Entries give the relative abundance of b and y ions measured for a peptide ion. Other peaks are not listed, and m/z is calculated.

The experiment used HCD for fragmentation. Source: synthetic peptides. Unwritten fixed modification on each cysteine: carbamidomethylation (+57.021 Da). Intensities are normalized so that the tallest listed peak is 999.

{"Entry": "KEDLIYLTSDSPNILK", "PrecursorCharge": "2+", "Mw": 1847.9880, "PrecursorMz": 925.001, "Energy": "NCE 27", "mz": [147.1128,258.1448,260.1969,373.1718,373.2809,486.2558,487.3239,584.3766,599.3399,633.3167,671.4086,681.8430,738.8644,762.4033,786.4356,795.4065,851.9485,873.4677,875.4873,974.5153,976.5350,1063.5670,1087.5994,1178.5940,1250.6627,1265.6260,1363.7467,1589.8058,1591.8578,1702.8898,1720.9004], "intensity": [170,160,350,280,70,350,20,270,949,10,549,20,100,450,140,120,20,380,500,779,270,50,559,200,999,110,230,110,120,60,60], "annotation": ["y1+","b2+","y2+","b3+","y3+","b4+","y4+","y5+","b5+","b11++","y6+","b12++","b13++","b6+","y7+","b14++","b15++","y8+","b7+","y9+","b8+","b9+","y10+","b10+","y11+","b11+","y12+","b14+","y14+","b15+","y15+"]}

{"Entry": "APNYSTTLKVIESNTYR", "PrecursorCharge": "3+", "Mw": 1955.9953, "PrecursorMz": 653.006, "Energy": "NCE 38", "mz": [169.0972,175.1190,283.1401,338.1823,439.2299,446.2034,533.2354,553.2729,555.3011,611.8431,640.3049,712.8908,756.4069,769.3475,837.9385,848.4149,882.4316,894.9600,981.5000,1109.5950,1222.6790,1323.7267,1424.7744,1511.8064], "intensity": [210,470,80,80,70,40,20,100,80,20,619,20,30,769,30,20,999,30,779,360,110,60,50,60], "annotation": ["b2+","y1+","b3+","y2+","y3+","b4+","b5+","y4+","y9++","y10++","y5+","y12++","y13++","y6+","y14++","b8+","y7+","y15++","y8+","y9+","y10+","y11+","y12+","y13+"]}

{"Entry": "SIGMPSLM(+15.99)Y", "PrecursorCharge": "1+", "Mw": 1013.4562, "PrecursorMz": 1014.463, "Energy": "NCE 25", "mz": [258.1448,329.1166,389.1853,442.2006,486.2381,573.2701,626.2854,686.3542,757.3259,814.3474,833.3896], "intensity": [30,50,20,40,40,20,999,60,50,90,60], "annotation": ["b3+","y2+","b4+","y3+","b5+","b6+","y5+","b7+","y6+","y7+","b8+"]}

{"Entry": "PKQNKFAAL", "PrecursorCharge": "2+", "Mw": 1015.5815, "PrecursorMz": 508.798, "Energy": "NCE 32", "mz": [132.1019,203.1390,226.1550,274.1761,298.6794,354.2136,372.2136,407.7321,421.2445,443.2507,460.2716,468.2565,549.3395,596.3515,663.3824,743.4199,791.4410,814.4570,885.4941,919.5359], "intensity": [679,769,999,80,110,370,340,729,190,779,689,170,220,300,310,240,619,450,310,460], "annotation": ["y1+","y2+","b2+","y3+","b5++","b3+","b6++","b7++","y4+","b8++","y8++","b4+","y5+","b5+","y6+","b6+","y7+","b7+","b8+","y8+"]}

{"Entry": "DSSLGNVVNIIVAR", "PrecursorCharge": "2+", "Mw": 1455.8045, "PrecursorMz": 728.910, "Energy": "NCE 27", "mz": [175.1190,203.0663,246.1561,290.0983,345.2245,403.1823,458.3085,460.2038,571.3926,574.2467,584.3641,627.8801,673.3151,685.4355,772.3835,784.5040,883.5724,886.4265,997.6153,999.5106,1054.6367,1112.5946,1167.7208,1254.7528], "intensity": [50,30,140,150,190,50,240,60,90,60,60,40,190,440,30,999,300,10,270,50,849,20,70,20], "annotation": ["y1+","b2+","y2+","b3+","y3+","b4+","y4+","b5+","y5+","b6+","y11++","y12++","b7+","y6+","b8+","y7+","y8+","b9+","y9+","b10+","y10+","b11+","y11+","y12+"]}

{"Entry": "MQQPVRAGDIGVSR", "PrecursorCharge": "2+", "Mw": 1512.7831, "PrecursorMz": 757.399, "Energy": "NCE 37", "mz": [175.1190,260.1064,262.1510,388.1649,418.2408,465.7594,531.3250,563.8200,627.8493,703.3734,740.3872,774.4105,983.4727,1153.5782,1339.6787], "intensity": [400,533,67,133,67,33,999,100,33,133,100,200,966,133,67], "annotation": ["y1+","b2+","y2+","b3+","y4+","y9++","y5+","y11++","y12++","y7+","b6+","y8+","b9+","b11+","b13+"]}